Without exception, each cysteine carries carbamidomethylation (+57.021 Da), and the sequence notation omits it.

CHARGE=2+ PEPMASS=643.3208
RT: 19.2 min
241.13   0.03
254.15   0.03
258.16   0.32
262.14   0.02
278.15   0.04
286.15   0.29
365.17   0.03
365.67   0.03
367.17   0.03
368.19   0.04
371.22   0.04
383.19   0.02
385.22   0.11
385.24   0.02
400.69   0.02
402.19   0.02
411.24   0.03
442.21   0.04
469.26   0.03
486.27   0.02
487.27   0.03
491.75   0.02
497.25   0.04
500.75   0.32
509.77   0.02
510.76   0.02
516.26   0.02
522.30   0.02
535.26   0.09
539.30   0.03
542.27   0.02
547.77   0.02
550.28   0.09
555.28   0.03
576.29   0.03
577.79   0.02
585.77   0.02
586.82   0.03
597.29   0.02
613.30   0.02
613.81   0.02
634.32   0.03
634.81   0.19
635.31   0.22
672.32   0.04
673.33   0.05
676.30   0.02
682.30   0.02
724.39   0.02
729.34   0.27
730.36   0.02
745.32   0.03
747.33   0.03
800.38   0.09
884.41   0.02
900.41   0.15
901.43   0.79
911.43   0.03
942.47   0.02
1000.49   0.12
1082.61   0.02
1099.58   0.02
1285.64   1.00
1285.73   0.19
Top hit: WVVTAGHCISR
Probability: 0.99
Modifications: only the fixed ones; Chemical formula: C56H88N18O15S; Matched intensity: 77%; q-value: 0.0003; Source protein: Chymotrypsin-like elastase family member 3A (CELA3A, P09093); Protein positions: 67-77; Organism: Homo sapiens
Labelled peaks: 262.14 y(2) | 535.26 y(4) | 672.32 y(5) | 729.34 y(6) | 365.17 y(6) 2+ | 800.38 y(7) | 400.69 y(7) 2+ | 901.43 y(8) | 1000.49 y(9) | 500.75 y(9) 2+ | 1099.58 y(10) | 550.28 y(10) 2+ | 286.15 b(2) | 385.22 b(3) | 486.27 b(4) | 911.43 b(8) | 884.41 y(8)-NH3 | 442.21 y(8)-H2O 2+ | 491.75 y(9)-H2O 2+ | 539.30 b(5)-H2O | 258.16 a(2) | 634.32 parent-H2O 2+ | 634.81 parent-NH3 2+ | 1285.64 parent | 367.17 internal-TAGH | 635.31 parent-NH3 2+ iso1

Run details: Enzymatic digestion was performed using trypsin.